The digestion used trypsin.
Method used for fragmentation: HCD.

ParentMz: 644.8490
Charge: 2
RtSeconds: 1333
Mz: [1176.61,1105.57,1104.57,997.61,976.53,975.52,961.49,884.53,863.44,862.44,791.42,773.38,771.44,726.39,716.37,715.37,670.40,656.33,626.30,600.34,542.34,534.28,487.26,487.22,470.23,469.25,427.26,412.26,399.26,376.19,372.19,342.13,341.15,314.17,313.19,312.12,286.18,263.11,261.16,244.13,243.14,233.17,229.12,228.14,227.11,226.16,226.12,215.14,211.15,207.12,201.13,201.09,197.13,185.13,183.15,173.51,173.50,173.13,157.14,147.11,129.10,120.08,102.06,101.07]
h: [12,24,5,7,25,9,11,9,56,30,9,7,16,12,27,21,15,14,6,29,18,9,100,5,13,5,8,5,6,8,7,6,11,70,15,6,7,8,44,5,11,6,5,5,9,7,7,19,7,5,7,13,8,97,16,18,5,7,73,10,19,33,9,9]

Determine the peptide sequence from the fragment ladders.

From precursor m/z 644.8490 and charge 2+, the neutral mass comes to 1287.683 Da.

The y series goes from the C-terminus, and its starting value is water plus a proton (19.018):
y1 147.11: +128.09 = K
y2 261.16: +114.05 = N
y4 487.26: +226.10 = perhaps E + P (order unknown)
y5 600.34: +113.08 = L/I
y6 715.37: +115.03 = D
y7 862.44: +147.07 = F
y8 975.52: +113.08 = L/I
y9 1104.57: +129.05 = E
The last y ion falls 184.12 short of MH+, which corresponds to perhaps A + L/I (order unknown)

b series, read from the N-terminus, starting from a proton (1.007):
b2 185.13: +184.12 = perhaps A + L/I (order unknown)
b3 314.17: +129.04 = E
b4 427.26: +113.09 = L/I

Result: [184.12 Da]ELFDL[226.10 Da]NK, incomplete where a mass is shown. Each L may be isoleucine.

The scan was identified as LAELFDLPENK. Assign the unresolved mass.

LA weighs 184.121, for the gap of 184.12.
PE weighs 226.095, for the gap of 226.10.
Peptide mass: 1287.671 Da (calculated).

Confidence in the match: confident
Fragment ions:
* 147.11 = y1
* 261.16 = y2
* 487.26 = y4
* 600.34 = y5
* 715.37 = y6
* 862.44 = y7
* 975.52 = y8
* 1104.57 = y9
* 185.13 = b2
* 314.17 = b3
* 427.26 = b4
* 129.10 = y1-18
* 244.13 = y2-17
* 372.19 = y3-18
* 469.25 = y4-18
* 470.23 = y4-17
* 157.14 = a2
* 286.18 = a3
* 399.26 = a4
* 183.15 = LP-28 internal
* 201.09 = AE internal
* 201.13 = DL-28 internal
* 211.15 = LP internal
* 215.14 = EL-28 internal
* 227.11 = PE internal
* 229.12 = DL internal
* 243.14 = EL internal
* 263.11 = FD internal
* 341.15 = PEN internal
* 376.19 = LFD internal
* 102.06 = Imm-E
* 120.08 = Imm-F